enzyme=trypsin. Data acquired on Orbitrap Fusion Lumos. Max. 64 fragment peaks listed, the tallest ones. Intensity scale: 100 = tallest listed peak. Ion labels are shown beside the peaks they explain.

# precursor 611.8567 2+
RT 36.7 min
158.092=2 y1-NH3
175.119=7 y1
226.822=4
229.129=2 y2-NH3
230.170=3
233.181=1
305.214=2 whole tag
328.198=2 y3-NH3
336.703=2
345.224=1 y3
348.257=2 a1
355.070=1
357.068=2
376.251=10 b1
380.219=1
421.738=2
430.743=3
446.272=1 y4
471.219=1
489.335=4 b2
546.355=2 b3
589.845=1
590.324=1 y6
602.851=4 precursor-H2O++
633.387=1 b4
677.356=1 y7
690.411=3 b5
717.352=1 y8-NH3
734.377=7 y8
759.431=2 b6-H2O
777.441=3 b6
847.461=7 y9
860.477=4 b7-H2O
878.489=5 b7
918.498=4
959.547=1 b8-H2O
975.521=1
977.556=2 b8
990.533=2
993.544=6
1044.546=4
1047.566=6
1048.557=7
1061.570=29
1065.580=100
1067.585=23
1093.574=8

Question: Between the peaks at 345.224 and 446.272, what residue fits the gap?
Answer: The interval measures 101.048 and matches threonine (T), residue mass 101.048.

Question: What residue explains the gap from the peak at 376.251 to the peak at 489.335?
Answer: The spacing of 113.084 matches leucine or isoleucine (L/I), whose residue mass is 113.084.

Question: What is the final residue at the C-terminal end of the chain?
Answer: R, arginine.

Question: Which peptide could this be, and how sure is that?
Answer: [TMTpro]-AIGSGSTVAR 99%